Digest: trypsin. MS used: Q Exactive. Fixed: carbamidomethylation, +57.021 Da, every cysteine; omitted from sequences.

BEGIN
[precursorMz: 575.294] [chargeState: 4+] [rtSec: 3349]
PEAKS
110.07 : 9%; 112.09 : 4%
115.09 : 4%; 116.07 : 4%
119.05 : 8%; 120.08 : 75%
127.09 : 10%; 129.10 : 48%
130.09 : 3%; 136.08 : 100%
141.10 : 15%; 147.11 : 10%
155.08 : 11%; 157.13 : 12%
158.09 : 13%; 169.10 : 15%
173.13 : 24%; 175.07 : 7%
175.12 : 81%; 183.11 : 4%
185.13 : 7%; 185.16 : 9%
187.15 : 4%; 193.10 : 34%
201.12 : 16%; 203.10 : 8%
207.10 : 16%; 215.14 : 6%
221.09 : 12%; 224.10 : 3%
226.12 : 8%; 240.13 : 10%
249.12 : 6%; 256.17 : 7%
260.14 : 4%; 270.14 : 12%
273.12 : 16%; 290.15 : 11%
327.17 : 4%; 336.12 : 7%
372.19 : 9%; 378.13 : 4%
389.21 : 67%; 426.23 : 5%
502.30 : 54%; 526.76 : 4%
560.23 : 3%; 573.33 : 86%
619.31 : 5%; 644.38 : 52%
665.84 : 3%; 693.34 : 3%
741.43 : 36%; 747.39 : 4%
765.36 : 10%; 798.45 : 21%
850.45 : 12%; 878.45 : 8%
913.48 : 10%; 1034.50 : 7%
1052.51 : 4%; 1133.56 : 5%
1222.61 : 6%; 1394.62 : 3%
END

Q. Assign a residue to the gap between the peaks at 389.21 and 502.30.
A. A difference of 113.09 is observed; it matches leucine or isoleucine (L/I), residue mass 113.08.

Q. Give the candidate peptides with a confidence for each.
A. MKKDDFISSIGYDGPAAIVDR - almost certain, 98%

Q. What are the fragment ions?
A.
imm(R-17): 112.09
imm(F): 120.08
internal GP-28: 127.09
imm(Y): 136.08
internal PA-28: 141.10
internal GP: 155.08
internal AI-28: 157.13
y1-17: 158.09
internal PA: 169.10
internal IS-28: 173.13
internal SS: 175.07
y1: 175.12
internal IS-18: 183.11
internal AI: 185.13
internal GY-28: 193.10
internal IS: 201.12
internal GY: 221.09
internal GPA: 226.12
internal PAA: 240.13
internal AAI: 256.17
b2: 260.14
y2-17: 273.12
y2: 290.15
internal GYD: 336.12
y3-17: 372.19
internal DDF: 378.13
y3: 389.21
y4: 502.30
b9(2+): 526.76
y5: 573.33
y6: 644.38
b12(2+): 693.34
y7: 741.43
b6: 765.36
y8: 798.45
a7: 850.45
b7: 878.45
y9: 913.48
b9-18: 1034.50
b9: 1052.51
y11: 1133.56
b11: 1222.61

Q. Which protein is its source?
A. Uncharacterized protein (FUT82_01145, A0AAE6M8I4, Treponema phagedenis), residues 2 to 22; it is shared, with other genes numbering 1.